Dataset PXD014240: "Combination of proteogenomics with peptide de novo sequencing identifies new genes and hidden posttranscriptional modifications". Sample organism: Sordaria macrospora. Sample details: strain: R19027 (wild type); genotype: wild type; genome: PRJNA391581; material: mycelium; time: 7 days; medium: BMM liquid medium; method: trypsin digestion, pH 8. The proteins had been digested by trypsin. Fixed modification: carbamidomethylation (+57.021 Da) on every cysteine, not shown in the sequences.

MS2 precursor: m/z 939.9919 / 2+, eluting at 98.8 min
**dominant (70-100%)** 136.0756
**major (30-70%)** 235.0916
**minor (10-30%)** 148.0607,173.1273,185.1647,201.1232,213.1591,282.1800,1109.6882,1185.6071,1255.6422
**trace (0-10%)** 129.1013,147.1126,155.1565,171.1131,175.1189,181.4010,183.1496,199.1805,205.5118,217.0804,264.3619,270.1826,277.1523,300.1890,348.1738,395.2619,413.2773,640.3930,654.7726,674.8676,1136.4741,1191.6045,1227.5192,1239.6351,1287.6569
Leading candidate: VLSIINSENVDAYLLSE (confidence 99%)
Elemental formula: C83H135N19O30
Calculated mass: 1877.9622 Da
Precursor mass error: +3.7 ppm
Intensity explained: 69%
Cleavages seen: 8 of 16
From protein: adenosylmethionine decarboxylase (SMACR_03157, A0A8S8ZY19)
Position in protein: 86-102
Measured neutral mass: 1877.969 Da
Residues whose order the peaks leave open: V1-L2, I5-N6, S7-A12, Y13-L14
Peaks accounted for:
mz,ion
136.0756,Imm-Y
148.0607,y1
173.1273,internal LS-CO
185.1647,a2
201.1232,internal LS
213.1591,b2
217.0804,y2-H2O
235.0916,y2
277.1523,internal YL
282.1800,b3-H2O
300.1890,b3
348.1738,y3
395.2619,b4-H2O
413.2773,b4
640.3930,b6
1255.6422,b12